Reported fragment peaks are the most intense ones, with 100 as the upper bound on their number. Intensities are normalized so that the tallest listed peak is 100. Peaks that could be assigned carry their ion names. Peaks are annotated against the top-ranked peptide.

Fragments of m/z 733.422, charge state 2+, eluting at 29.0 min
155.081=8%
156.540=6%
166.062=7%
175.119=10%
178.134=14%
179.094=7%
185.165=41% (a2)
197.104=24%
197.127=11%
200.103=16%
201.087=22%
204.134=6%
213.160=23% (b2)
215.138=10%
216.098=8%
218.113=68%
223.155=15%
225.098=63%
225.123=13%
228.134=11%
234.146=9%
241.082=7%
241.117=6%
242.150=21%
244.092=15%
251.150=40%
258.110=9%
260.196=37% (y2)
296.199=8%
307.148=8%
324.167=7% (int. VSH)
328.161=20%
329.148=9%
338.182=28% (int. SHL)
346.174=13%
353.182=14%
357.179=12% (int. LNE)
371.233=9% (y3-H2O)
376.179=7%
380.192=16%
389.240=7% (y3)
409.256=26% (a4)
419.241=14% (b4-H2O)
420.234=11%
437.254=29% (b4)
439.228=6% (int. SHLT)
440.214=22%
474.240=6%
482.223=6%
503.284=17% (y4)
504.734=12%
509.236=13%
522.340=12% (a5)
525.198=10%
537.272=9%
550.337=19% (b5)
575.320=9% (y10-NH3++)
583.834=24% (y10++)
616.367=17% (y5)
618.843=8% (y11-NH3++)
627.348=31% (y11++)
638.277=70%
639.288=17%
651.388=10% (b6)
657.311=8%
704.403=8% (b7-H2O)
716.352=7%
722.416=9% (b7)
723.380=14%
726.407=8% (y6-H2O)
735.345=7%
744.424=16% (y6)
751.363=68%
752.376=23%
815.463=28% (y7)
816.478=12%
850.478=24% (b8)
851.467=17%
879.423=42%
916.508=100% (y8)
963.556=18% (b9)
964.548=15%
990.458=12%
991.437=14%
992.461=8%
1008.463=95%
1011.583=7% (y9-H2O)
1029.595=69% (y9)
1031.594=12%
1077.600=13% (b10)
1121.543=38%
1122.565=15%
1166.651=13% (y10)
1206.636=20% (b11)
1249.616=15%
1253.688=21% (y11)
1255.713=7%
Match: LVSHLTAQLNELK (almost certain, 99%)
Calculated monoisotopic mass: 1464.8300 Da
Matched intensity: 40%
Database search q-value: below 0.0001
From protein: Inositol 1,4,5-trisphosphate-gated calcium channel ITPR3 (ITPR3, Q14573)
Position in protein: 2635-2647
Species: Homo sapiens
Neutral mass: 1464.829 Da

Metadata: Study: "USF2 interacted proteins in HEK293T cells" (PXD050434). The sample originates from Homo sapiens. Protease: trypsin. The mass spectrometer used was Orbitrap Exploris 240, with HCD as the fragmentation method.